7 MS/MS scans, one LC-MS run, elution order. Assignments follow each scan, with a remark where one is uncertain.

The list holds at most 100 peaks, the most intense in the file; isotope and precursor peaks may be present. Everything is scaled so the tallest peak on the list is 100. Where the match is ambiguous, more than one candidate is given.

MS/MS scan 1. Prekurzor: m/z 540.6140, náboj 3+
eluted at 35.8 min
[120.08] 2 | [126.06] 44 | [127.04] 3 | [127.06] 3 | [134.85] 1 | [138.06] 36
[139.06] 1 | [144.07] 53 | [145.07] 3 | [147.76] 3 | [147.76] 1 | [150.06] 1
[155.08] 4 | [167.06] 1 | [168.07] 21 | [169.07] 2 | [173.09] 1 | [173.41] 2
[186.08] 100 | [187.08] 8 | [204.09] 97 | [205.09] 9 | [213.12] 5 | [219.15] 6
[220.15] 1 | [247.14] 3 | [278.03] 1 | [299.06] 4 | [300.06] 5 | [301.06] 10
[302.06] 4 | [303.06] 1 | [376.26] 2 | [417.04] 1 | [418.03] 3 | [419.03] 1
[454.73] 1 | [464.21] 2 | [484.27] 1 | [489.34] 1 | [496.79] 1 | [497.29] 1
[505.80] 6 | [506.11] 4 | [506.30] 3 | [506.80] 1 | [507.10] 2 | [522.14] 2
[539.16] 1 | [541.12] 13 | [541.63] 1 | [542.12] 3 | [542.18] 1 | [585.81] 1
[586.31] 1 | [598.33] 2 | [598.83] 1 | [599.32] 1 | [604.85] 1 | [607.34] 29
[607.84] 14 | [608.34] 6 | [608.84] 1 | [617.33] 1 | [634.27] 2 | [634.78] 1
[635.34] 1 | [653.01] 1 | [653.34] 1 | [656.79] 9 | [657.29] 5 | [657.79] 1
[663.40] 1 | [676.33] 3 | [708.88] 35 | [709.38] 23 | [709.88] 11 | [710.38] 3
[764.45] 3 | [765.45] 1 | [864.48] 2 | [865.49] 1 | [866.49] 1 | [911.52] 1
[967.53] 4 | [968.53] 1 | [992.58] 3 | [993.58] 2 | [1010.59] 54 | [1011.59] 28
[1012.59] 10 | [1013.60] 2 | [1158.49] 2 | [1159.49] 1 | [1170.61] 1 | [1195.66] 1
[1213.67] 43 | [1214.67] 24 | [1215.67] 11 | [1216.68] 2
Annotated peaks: 376.26 y3+ +KTK; 663.40 y6+ +SSI; 764.45 y7+ +T; 247.14 b2+ +VF; 864.48 b8+; 617.33 b6-H2O+; 219.15 a2+; 138.06 ox HexNAc fragment; 144.07 ox HexNAc fragment; 168.07 ox HexNAc-2H2O; 186.08 ox HexNAc-H2O; 204.09 ox HexNAc; 505.80 Y0++; 607.34 Y1++; 1010.59 Y0+; 1213.67 Y1+; 120.08 immonium F; 139.06 ox HexNAc fragment 13C; 145.07 ox HexNAc fragment 13C; 169.07 ox HexNAc-2H2O 13C; 187.08 ox HexNAc-H2O 13C; 205.09 ox HexNAc 13C; 220.15 a2+ 13C; 506.30 Y0++ 13C; 506.80 Y0++ 13C2; 607.84 Y1++ 13C; 608.34 Y1++ 13C2; 608.84 Y1++ 13C3; 765.45 y7+ 13C; 865.49 b8+ 13C; 1011.59 Y0+ 13C; 1012.59 Y0+ 13C2; 1013.60 Y0+ 13C3; 1214.67 Y1+ 13C; 1215.67 Y1+ 13C2; 1216.68 Y1+ 13C3
Top candidate: VFTSSIKTK + O-linked sugar of composition HexNAc3 (+609.238 Da) (site open) - probable
Precursor neutral mass: 1618.820 Da

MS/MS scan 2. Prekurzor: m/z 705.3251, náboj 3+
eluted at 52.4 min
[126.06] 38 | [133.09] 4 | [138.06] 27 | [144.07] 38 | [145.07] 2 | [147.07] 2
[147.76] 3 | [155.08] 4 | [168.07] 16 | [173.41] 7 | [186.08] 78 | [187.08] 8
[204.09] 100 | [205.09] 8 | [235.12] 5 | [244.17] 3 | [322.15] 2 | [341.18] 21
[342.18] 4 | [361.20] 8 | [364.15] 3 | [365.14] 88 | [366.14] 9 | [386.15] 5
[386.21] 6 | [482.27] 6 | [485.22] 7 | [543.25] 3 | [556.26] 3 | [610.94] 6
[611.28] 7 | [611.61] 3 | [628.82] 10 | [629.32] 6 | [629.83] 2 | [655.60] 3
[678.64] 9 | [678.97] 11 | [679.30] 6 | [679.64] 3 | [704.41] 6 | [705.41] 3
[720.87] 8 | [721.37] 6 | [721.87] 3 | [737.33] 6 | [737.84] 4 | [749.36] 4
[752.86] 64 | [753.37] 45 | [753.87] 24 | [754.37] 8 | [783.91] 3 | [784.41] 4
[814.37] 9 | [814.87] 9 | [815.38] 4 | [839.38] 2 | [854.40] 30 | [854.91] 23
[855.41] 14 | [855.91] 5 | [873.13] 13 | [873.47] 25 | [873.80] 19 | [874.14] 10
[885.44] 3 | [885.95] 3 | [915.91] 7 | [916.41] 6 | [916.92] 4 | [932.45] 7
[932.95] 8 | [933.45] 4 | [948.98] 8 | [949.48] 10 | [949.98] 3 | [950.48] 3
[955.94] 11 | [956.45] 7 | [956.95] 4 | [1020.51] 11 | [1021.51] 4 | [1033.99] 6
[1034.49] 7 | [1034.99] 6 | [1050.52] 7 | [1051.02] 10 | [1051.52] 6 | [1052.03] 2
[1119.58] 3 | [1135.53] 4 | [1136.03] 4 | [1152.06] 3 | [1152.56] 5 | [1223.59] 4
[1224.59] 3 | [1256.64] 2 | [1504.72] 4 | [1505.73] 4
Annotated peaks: 386.21 y4+; 749.36 y7+ +FTD; 1020.51 y10+ +ATV; 1119.58 y11+ +V; 1256.64 y12+ +H; 628.82 y12++; 386.15 b3+ +TM[Oxidation]H; 485.22 b4+ +V; 556.26 b5+ +A; 932.45 y9-NH3+; 322.15 b3-CH4SO+; 138.06 ox HexNAc fragment; 144.07 ox HexNAc fragment; 168.07 ox HexNAc-2H2O; 186.08 ox HexNAc-H2O; 204.09 ox HexNAc; 752.86 Y0++; 854.40 Y1++; 1504.72 Y0+; 155.08 GP internal; 364.15 FTD internal; 145.07 ox HexNAc fragment 13C; 187.08 ox HexNAc-H2O 13C; 205.09 ox HexNAc 13C; 629.32 y12++ 13C; 629.83 y12++ 13C2; 753.37 Y0++ 13C; 753.87 Y0++ 13C2; 754.37 Y0++ 13C3; 854.91 Y1++ 13C; 855.41 Y1++ 13C2; 855.91 Y1++ 13C3; 933.45 y9-NH3+ 13C; 1021.51 y10+ 13C; 1505.73 Y0+ 13C
Top candidate: TM[Oxidation]HVATVFTDGGPR and O-linked sugar of composition HexNAc3 (+609.238 Da), position not fixed by the fragments - probable
Precursor neutral mass: 2112.953 Da

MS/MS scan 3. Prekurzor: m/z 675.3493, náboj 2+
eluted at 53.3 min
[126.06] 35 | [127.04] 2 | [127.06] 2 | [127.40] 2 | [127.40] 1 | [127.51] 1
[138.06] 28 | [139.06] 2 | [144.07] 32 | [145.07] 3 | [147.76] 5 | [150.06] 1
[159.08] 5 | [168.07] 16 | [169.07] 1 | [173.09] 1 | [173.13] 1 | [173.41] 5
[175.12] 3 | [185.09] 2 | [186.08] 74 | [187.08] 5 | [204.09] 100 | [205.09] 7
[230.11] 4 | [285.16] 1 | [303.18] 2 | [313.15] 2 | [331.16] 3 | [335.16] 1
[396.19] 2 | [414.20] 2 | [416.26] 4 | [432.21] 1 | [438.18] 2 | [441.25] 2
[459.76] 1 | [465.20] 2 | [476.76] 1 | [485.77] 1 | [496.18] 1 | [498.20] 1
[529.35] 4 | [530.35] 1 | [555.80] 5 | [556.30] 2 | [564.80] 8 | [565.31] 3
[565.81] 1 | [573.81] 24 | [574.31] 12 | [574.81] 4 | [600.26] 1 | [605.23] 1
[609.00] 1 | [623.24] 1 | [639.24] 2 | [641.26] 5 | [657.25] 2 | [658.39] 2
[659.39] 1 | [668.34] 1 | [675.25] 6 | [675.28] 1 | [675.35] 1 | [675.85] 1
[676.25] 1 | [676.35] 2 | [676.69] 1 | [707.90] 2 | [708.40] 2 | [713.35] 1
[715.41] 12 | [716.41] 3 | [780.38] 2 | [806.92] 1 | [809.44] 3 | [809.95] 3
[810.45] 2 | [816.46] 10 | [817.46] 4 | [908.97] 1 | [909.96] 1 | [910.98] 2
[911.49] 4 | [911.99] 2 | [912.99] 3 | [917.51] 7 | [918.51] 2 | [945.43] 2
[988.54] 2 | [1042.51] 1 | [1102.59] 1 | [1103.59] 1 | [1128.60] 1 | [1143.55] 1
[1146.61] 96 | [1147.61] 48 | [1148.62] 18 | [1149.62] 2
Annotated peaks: 175.12 y1+ +R; 303.18 y2+ +Q; 416.26 y3+ +L; 529.35 y4+ +L; 658.39 y5+ +E; 715.41 y6+ +G; 816.46 y7+ +T; 917.51 y8+ +T; 988.54 y9+ +A; 159.08 b2+ +TG; 230.11 b3+ +A; 331.16 b4+ +T; 432.21 b5+ +T; 485.77 y9-H2O++; 313.15 b4-H2O+; 414.20 b5-H2O+; 600.26 b7-H2O+; 713.35 b8-H2O+; 138.06 ox HexNAc fragment; 144.07 ox HexNAc fragment; 168.07 ox HexNAc-2H2O; 186.08 ox HexNAc-H2O; 204.09 ox HexNAc; 573.81 Y0++; 1146.61 Y0+; 675.35 parent++; 173.09 AT internal; 139.06 ox HexNAc fragment 13C; 145.07 ox HexNAc fragment 13C; 169.07 ox HexNAc-2H2O 13C; 187.08 ox HexNAc-H2O 13C; 205.09 ox HexNAc 13C; 530.35 y4+ 13C; 574.31 Y0++ 13C; 574.81 Y0++ 13C2; 659.39 y5+ 13C; 675.85 parent++ 13C; 676.35 parent++ 13C2; 716.41 y6+ 13C; 817.46 y7+ 13C; 918.51 y8+ 13C; 1147.61 Y0+ 13C; 1148.62 Y0+ 13C2; 1149.62 Y0+ 13C3
Top candidate: TGATTGELLQR plus O-linked sugar of composition HexNAc1 (+203.079 Da), site not determined - probable
Precursor neutral mass: 1348.684 Da

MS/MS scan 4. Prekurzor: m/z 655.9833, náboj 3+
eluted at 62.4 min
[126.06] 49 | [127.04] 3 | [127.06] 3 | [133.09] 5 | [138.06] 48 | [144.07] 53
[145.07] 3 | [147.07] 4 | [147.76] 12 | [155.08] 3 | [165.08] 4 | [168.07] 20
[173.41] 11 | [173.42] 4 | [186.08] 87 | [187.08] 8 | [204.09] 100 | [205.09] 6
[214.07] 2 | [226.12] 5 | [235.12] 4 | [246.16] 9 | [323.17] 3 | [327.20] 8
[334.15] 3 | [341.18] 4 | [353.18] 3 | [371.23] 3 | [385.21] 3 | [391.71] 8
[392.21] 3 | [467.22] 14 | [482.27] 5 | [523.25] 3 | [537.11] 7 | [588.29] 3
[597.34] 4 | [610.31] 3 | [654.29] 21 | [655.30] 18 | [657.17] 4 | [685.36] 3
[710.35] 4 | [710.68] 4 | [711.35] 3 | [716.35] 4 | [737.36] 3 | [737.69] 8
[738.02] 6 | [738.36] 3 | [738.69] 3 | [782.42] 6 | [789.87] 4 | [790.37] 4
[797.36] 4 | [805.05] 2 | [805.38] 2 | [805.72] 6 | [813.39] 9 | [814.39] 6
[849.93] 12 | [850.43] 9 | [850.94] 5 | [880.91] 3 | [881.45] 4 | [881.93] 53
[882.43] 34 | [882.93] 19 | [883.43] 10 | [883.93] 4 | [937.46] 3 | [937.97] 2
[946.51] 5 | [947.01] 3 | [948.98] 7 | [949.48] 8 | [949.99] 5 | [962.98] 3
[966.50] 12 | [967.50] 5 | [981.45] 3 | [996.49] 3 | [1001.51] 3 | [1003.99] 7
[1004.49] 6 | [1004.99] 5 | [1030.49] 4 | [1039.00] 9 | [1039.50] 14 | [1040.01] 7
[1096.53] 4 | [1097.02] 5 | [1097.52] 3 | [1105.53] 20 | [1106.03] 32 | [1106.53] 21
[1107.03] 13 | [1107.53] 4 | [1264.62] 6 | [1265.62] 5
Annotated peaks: 246.16 y2+ +AR; 685.36 y7+; 782.42 y8+ +P; 391.71 y8++; 966.50 y10+ +PS; 716.35 y15++; 789.87 y16++ +M[Oxidation]; 797.36 b8+; 981.45 b10+ +PS; 138.06 ox HexNAc fragment; 144.07 ox HexNAc fragment; 168.07 ox HexNAc-2H2O; 186.08 ox HexNAc-H2O; 204.09 ox HexNAc; 881.93 Y0++; 155.08 PG internal; 145.07 ox HexNAc fragment 13C; 187.08 ox HexNAc-H2O 13C; 205.09 ox HexNAc 13C; 392.21 y8++ 13C; 790.37 y16++ 13C; 882.43 Y0++ 13C; 882.93 Y0++ 13C2; 883.43 Y0++ 13C3; 967.50 y10+ 13C
Top candidate: AIM[Oxidation]GAAHEPS[Glycan:O-HexNAc1]PPGGLDAR - probable
Matched intensity: 50%
Protein's organism: Homo sapiens
Precursor neutral mass: 1964.928 Da

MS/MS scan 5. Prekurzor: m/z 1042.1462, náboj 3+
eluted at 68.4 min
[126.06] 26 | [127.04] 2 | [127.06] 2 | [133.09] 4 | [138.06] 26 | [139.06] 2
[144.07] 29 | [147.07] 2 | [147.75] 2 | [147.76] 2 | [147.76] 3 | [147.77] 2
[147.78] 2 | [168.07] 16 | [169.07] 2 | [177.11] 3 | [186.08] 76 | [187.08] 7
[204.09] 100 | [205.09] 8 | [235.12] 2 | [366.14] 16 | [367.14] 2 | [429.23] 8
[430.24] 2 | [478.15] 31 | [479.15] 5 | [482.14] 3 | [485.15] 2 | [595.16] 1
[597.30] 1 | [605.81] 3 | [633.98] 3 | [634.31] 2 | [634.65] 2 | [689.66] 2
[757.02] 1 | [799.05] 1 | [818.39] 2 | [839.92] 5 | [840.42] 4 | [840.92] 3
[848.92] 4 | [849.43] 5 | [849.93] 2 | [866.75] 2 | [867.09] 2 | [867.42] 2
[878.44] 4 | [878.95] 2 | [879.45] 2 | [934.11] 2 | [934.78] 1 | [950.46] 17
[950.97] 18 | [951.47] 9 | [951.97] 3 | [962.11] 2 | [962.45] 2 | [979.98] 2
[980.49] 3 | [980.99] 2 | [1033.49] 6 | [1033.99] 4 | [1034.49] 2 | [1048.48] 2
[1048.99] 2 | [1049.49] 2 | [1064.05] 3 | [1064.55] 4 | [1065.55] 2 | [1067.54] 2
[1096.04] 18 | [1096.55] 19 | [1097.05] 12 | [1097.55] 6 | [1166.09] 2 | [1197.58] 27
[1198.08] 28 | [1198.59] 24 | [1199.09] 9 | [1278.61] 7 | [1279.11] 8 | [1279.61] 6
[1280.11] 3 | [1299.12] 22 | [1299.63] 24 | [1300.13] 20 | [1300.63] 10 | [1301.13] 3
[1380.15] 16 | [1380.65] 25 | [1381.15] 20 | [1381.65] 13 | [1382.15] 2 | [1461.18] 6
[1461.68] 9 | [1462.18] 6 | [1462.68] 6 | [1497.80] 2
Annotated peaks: no assignments
Top candidate: no reliable match
Precursor neutral mass: 3123.417 Da

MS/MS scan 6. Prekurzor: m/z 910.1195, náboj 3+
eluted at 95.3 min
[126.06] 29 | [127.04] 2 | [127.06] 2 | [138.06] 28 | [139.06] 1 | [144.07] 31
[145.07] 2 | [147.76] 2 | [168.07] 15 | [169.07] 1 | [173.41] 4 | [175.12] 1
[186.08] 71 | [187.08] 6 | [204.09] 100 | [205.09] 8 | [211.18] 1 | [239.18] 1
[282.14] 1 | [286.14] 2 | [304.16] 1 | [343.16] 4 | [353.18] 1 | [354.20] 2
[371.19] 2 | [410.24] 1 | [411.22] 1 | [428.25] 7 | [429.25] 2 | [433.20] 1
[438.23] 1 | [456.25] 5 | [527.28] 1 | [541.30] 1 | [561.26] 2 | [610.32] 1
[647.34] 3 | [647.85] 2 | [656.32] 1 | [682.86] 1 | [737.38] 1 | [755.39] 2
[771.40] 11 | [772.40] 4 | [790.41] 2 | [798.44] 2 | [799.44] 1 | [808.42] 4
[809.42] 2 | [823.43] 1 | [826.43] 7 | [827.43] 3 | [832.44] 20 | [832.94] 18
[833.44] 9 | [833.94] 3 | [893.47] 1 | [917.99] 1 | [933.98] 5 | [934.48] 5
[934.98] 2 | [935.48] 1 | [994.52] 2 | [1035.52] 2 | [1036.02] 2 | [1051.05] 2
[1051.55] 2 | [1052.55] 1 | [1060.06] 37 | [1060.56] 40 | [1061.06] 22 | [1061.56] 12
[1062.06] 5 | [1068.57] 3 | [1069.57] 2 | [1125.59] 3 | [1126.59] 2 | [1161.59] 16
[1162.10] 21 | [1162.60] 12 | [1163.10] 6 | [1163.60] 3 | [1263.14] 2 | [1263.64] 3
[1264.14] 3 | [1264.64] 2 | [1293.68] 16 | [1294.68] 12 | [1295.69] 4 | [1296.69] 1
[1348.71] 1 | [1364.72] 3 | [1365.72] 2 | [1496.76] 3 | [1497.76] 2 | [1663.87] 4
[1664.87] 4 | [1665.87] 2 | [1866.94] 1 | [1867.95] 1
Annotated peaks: 175.12 y1+ +R; 304.16 y2+ +E; 433.20 y3+ +E; 561.26 y4+ +Q; 771.40 y6+ +PI; 1068.57 y9+ +PSL; 1125.59 y10+ +G; 1293.68 y12+ +PA; 647.34 y12++; 1364.72 y13+ +A; 682.86 y13++; 1663.87 y16+ +PTT; 832.44 y16++; 286.14 b3+ +GLD; 343.16 b4+ +G; 456.25 b5+ +L; 755.39 b8+ +PTT; 826.43 b9+ +A; 994.52 b11+ +PA; 1348.71 b15+; 823.43 y16-H2O++; 438.23 b5-H2O+; 808.42 b9-H2O+; 428.25 a5+; 798.44 a9+; 138.06 ox HexNAc fragment; 144.07 ox HexNAc fragment; 168.07 ox HexNAc-2H2O; 186.08 ox HexNAc-H2O; 204.09 ox HexNAc; 1060.06 Y0++; 1161.59 Y1++; 353.18 IQE-H2O internal; 371.19 IQE internal; 139.06 ox HexNAc fragment 13C; 145.07 ox HexNAc fragment 13C; 169.07 ox HexNAc-2H2O 13C; 187.08 ox HexNAc-H2O 13C; 205.09 ox HexNAc 13C; 429.25 a5+ 13C; 647.85 y12++ 13C; 772.40 y6+ 13C; 799.44 a9+ 13C; 809.42 b9-H2O+ 13C; 827.43 b9+ 13C; 832.94 y16++ 13C; 833.44 y16++ 13C2; 833.94 y16++ 13C3; 1060.56 Y0++ 13C; 1061.06 Y0++ 13C2; 1061.56 Y0++ 13C3; 1069.57 y9+ 13C; 1126.59 y10+ 13C; 1162.10 Y1++ 13C; 1162.60 Y1++ 13C2; 1163.10 Y1++ 13C3; 1294.68 y12+ 13C; 1295.69 y12+ 13C2; 1296.69 y12+ 13C3; 1365.72 y13+ 13C; 1664.87 y16+ 13C; 1665.87 y16+ 13C2
Top candidate: GLDGLPTTAPAGPSLPIQEER with O-linked sugar of composition HexNAc3 (+609.238 Da) (unlocalised) - probable
Precursor neutral mass: 2727.337 Da

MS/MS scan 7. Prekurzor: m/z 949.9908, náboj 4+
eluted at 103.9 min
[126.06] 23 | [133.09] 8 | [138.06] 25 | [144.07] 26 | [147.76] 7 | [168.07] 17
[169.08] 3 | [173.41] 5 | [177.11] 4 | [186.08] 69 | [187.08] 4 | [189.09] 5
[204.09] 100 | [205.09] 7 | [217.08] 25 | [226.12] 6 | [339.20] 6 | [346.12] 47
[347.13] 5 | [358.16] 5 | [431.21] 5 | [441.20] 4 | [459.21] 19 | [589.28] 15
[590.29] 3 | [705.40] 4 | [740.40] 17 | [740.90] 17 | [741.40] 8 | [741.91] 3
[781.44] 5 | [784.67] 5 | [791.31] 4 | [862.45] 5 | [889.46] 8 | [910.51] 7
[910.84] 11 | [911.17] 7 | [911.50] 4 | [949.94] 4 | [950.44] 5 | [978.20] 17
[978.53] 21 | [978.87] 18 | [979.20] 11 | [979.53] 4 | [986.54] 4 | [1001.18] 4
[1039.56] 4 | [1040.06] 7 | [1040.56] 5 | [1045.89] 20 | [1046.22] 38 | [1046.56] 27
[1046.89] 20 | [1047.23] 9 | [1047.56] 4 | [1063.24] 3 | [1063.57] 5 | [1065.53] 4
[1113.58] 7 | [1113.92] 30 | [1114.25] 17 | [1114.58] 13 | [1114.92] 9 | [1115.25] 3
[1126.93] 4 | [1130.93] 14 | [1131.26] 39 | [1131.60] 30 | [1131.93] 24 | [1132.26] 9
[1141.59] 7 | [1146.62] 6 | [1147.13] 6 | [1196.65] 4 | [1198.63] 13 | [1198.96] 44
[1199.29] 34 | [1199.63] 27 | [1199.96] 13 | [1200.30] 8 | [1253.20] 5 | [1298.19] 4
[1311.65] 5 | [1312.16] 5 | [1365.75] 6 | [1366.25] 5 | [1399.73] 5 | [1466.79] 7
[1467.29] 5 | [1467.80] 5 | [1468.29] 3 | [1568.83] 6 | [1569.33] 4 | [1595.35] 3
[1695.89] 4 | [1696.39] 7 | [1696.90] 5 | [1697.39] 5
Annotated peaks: no assignments
Top candidate: no confident match
Precursor neutral mass: 3795.934 Da

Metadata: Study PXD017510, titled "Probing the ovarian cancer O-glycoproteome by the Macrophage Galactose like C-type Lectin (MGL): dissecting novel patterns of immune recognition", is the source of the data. The sample was taken from Homo sapiens. The study probes the ovarian cancer O-glycoproteome for Tn-carrying glycopeptides that bind the dendritic cell lectin MGL, using lectin weak affinity chromatography with MGL or VVA on glycoengineered ovarian cancer cells (COSMC knockout SimpleCells) and tumor tissues. These runs are VVA-enriched glycopeptides from total cell lysate or secretome of two ovarian cancer cell lines. Cell lysate or neuraminidase-treated conditioned medium digested with trypsin, C18 cleanup, neuraminidase, VVA lectin weak affinity chromatography enrichment of Tn glycopeptides, StageTip desalting; nanoLC Orbitrap Fusion with top-5 HCD and ETD fragmentation. Sample details: strain: OVCAR-3; material: secretome (conditioned culture medium); genotype: COSMC knockout (SimpleCell); medium: RPMI 1640 with 10% fetal calf serum; health: ovarian cancer; extract: VVA lectin weak affinity chromatography Tn-glycopeptide enrichment. The peptides result from digestion with trypsin. How were the spectra acquired? On Orbitrap Fusion, using HCD.